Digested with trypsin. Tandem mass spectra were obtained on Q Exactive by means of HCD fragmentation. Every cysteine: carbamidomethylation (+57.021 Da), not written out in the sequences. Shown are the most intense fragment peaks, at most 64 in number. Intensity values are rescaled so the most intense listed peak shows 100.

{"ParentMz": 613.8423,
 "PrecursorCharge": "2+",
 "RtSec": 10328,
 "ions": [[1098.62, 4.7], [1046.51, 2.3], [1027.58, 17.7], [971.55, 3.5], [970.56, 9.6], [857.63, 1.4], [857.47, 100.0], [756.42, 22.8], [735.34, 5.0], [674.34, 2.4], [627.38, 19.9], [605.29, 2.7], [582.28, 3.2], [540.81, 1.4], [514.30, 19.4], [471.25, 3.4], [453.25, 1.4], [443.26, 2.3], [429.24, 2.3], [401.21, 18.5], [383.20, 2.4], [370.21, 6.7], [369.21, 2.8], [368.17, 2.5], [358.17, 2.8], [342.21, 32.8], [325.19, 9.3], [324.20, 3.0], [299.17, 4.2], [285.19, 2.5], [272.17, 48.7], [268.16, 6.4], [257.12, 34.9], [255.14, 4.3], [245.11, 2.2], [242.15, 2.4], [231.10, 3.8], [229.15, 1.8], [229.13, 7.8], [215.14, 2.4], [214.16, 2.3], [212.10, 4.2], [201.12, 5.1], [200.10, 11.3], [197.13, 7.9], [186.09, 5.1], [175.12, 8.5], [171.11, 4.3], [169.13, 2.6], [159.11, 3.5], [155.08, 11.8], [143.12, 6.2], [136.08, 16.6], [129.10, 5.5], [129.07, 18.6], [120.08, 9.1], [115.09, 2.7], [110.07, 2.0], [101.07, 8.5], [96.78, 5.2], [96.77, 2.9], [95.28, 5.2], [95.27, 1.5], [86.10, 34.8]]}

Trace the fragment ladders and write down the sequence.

A precursor at m/z 613.8423 with charge 2+ means a neutral mass of 1225.670 Da.

Starting from water plus a proton (19.018), the y series reads from the C-terminus:
y1 175.12: +156.10 = R
y2 272.17: +97.05 = P
y3 401.21: +129.04 = E
y4 514.30: +113.09 = L/I
y5 627.38: +113.08 = L/I
y6 756.42: +129.04 = E
y7 857.47: +101.05 = T
y8 970.56: +113.09 = L/I
y9 1027.58: +57.02 = G
y10 1098.62: +71.04 = A
The whole peptide (MH+) lies 128.06 above the last y ion, matching possibly Q, or A + G

Reading from the N-terminal end, the b series starts at a proton (1.007):
b(n) 129.07: +128.06 = possibly Q, or A + G
b(n) 200.10: +71.03 = A
b(n) 257.12: +57.02 = G
b(n) 370.21: +113.09 = L/I
b(n) 471.25: +101.04 = T

These steps get as far as [128.06]AGLTELLEPR, leaving the gaps open. L = Leu or Ile.

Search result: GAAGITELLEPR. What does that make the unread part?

128.06 = GA (calculated 128.059)
The whole peptide comes to 1225.667 Da, against 1225.670 measured.

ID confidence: 99%
Annotation:
86.10: imm L/I
101.07: a2
129.07: b2
143.12: int GI-CO
171.11: int GI
175.12: y1
197.13: int IT-H2O
200.10: b3
215.14: int IT
229.13: a4
231.10: int TE
242.15: int AGI
255.14: y2-NH3
257.12: b4
272.17: y2
342.21: a5
370.21: b5
401.21: y3
429.24: y7^2
443.26: a6
453.25: b6-H2O
471.25: b6
514.30: y4
540.81: y10-H2O^2
582.28: b7-H2O
627.38: y5
756.42: y6
857.47: y7
970.56: y8
1027.58: y9
1098.62: y10